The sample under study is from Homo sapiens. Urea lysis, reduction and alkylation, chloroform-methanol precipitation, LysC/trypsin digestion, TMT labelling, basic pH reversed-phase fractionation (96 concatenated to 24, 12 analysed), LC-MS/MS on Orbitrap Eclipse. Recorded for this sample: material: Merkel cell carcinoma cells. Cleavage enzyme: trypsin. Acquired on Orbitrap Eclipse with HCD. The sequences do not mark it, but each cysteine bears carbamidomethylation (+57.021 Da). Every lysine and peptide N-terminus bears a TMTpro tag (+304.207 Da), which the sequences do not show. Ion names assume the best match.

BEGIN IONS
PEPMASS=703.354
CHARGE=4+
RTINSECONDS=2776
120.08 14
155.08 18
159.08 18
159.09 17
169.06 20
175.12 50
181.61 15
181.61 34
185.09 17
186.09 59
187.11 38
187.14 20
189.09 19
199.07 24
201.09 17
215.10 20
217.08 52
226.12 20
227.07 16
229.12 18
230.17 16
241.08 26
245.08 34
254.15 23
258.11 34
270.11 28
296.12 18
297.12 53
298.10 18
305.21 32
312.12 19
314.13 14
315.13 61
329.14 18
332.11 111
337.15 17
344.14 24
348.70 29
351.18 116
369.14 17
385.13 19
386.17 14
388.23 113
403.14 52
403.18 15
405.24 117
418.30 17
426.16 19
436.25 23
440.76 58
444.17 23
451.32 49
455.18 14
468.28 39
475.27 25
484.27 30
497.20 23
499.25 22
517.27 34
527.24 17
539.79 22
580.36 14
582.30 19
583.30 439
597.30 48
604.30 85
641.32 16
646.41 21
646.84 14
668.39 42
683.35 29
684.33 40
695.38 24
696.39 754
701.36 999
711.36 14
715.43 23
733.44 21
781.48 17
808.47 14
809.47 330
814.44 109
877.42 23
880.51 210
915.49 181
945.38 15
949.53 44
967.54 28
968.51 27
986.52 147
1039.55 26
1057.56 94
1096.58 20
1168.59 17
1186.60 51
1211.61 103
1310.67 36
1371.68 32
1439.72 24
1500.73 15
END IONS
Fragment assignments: 175.12 y1; 388.23 y4; 517.27 y5; 604.30 y6; 701.36 y7; 351.18 y7++; 814.44 y8; 915.49 y9; 986.52 y10; 1057.56 y11; 1186.60 y12; 1371.68 y14; 1500.73 y15; 468.28 b1; 583.30 b2; 696.39 b3; 809.47 b4; 880.51 b5; 967.54 b6; 1096.58 b7; 1211.61 b8; 1310.67 b9; 1439.72 b10; 683.35 y7-H2O; 684.33 y7-NH3; 968.51 y10-H2O; 1039.55 y11-H2O; 1168.59 y12-H2O; 949.53 b6-H2O; 668.39 a3; 781.48 a4; 159.08 internal AS; 185.09 internal PS; 186.09 internal GQ; 187.11 internal DV-CO; 189.09 internal SE-CO; 199.07 internal SE-H2O; 201.09 internal EA; 215.10 internal DV; 217.08 internal SE; 227.07 internal ED-H2O; 229.12 internal DI; 245.08 internal ED; 258.11 internal QE; 296.12 internal PSE-H2O; 297.12 internal EGQ-H2O; 314.13 internal PSE; 315.13 internal EGQ; 329.14 internal QEA; 332.11 internal SED; 344.14 internal EDV; 386.17 internal GQEA; 403.14 internal ASED; 444.17 internal EGQE; 527.24 internal PSEGGV; 305.21 whole tag
Top candidate: YDILASEDVEGQEAATLPSEGGVR
How sure: firm, 99%
Formula: C114[13C]7H193N29[15N]2O45 | Intensity explained: 83% | Bonds covered: 20 of 23 | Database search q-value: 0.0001 | Taxon: Homo sapiens | Measured neutral mass: 2809.387 Da